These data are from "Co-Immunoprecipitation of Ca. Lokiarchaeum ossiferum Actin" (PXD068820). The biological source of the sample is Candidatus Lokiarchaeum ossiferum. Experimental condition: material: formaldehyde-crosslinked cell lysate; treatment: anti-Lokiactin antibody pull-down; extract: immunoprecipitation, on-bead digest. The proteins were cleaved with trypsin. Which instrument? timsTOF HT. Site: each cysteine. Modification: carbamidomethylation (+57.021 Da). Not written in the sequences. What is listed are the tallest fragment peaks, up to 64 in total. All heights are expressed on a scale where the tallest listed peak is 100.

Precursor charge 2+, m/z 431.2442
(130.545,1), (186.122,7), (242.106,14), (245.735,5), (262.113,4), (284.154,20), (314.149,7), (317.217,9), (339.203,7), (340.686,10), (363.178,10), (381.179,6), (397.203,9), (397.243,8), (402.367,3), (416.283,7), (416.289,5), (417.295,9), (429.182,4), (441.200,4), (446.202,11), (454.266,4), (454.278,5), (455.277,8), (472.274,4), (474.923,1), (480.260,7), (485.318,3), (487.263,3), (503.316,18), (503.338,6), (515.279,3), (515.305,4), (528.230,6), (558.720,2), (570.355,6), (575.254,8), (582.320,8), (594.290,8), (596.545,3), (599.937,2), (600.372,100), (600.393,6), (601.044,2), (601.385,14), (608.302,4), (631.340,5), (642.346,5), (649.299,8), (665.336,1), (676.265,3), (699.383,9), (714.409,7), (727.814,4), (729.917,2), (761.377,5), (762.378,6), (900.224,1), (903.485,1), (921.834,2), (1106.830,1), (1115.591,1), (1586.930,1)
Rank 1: FNPSVIGK
Confidence in the match: secure
Alternatives: n/a
Monoisotopic mass: 860.4756 Da | Mass error: -2.0 ppm | From protein: Actin, cytoplasmic 2 (NEF87_003313, A0ABY6HUK8) | Residues: 265-272 | Measured neutral mass: 860.474 Da | Peptide ends: one end was not made by the enzyme | Order not fixed by the main ion series: I6-K8
Marked peaks: 317.217 y3 +IGK, 416.289 y4 +V, 503.316 y5 +S, 600.372 y6 +P, 714.409 y7 +N, 446.202 b4, 186.122 y2-H2O, 429.182 b4-NH3, 397.243 internal-PSVI, 454.266 internal-PSVIG